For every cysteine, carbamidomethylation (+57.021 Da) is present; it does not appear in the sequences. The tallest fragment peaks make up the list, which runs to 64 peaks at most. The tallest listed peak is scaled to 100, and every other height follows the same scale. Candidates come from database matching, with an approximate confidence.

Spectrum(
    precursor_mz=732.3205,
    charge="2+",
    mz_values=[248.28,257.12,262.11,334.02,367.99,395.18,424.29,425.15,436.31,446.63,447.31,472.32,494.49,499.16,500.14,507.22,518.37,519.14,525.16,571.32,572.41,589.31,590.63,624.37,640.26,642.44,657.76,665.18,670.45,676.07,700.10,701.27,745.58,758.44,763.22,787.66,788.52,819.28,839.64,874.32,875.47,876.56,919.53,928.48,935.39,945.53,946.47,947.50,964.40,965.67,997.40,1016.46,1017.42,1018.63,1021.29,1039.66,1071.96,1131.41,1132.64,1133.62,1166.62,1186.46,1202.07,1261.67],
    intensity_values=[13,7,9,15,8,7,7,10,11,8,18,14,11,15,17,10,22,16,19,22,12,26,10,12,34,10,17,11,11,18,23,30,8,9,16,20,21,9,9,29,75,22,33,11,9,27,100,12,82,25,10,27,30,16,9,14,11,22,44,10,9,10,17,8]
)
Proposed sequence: LAM[Oxidation]DAASSEFYN[Deamidated]K (prob. 95%)
Modified residues: oxidation on M3 and deamidation on N12
Elemental formula: C63H94N14O24S
Theoretical neutral mass: 1462.6286 Da
Mass error: -1.5 ppm
Backbone bonds with an ion: 9 of 12
Taxon: Bacillus subtilis
Measured neutral mass: 1462.626 Da
Order taken from the database: L1-A2, E9-F10, N12-K13
Interpreted peaks: 946.47 is y8, 875.47 is y7, 1132.64 is y10, 640.26 is y11(2+), 701.27 is y5, 1017.42 is y9, 874.32 is b9-18, 589.31 is b6, 876.56 is y7 isotope, 571.32 is b6-18, 518.37 is b5, 788.52 is y6, 447.31 is b4, 763.22 is b8, 1039.66 is b10, 947.50 is y8 isotope, 928.48 is y8-18, 1133.62 is y10 isotope, 425.15 is y3, 262.11 is y2, 745.58 is b8-18

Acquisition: Organism: Bacillus subtilis subsp. subtilis str. 168. Recorded for this sample: strain: 168; material: cells; medium: LB; extract: anti-FLAG affinity pull-down, in-gel tryptic digest. Proteolysis: trypsin. Mass spectrometer used: Q Exactive Plus. Fragments were measured at unit resolution, so match them within 0.5 m/z.